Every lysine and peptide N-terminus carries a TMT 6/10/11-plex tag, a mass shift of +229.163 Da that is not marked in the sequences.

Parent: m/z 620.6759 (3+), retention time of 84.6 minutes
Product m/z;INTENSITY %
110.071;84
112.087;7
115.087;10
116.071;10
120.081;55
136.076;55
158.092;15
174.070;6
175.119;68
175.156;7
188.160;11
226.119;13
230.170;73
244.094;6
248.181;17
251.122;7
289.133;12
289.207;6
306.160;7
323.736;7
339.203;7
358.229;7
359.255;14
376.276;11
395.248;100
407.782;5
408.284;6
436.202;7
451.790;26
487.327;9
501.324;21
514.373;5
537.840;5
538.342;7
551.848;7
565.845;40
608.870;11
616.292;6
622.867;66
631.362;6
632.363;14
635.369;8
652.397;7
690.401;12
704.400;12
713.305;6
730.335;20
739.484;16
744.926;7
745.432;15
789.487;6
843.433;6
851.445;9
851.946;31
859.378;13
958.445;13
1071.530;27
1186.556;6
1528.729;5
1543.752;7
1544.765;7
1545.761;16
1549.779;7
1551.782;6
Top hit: SKDIVENYFMR
Confidence: very high
Elemental formula: C78[13C]8H136N18[15N]2O23S
Precursor error: +2.2 ppm
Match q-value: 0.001
From protein: Transcription intermediary factor 1-beta (TRIM28, Q13263)
Protein positions: 126-136
Cleavage: one end was not made by the enzyme
Residues the ladder does not order: S1-K2
Annotated peaks:
ion	m/z
b3²⁺	395.25
tag ion	230.17
y1	175.12
b7²⁺	622.87
immonium Y	136.08
immonium F	120.08
b6²⁺	565.85
y8	1071.53
b4²⁺	451.79
b5²⁺	501.32
y5	730.34
y1-NH3	158.09
y6	859.38
y7	958.45
y2-NH3	289.13
b8²⁺	704.40
immonium R-NH3	112.09
y2	306.16
y3-NH3	436.20
y4	616.29
y9	1186.56
a1	289.21
b3	789.49
y5-NH3	713.31
EN internal	244.09

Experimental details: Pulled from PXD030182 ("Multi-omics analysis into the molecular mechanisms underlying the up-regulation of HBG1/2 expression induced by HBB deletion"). Species sampled: Homo sapiens. Sample details: strain: HUDEP2; material: cells; mixed conditions: wild type and HBB knockout. Enzyme used for proteolysis: trypsin. Run on LTQ Orbitrap, fragmented with HCD.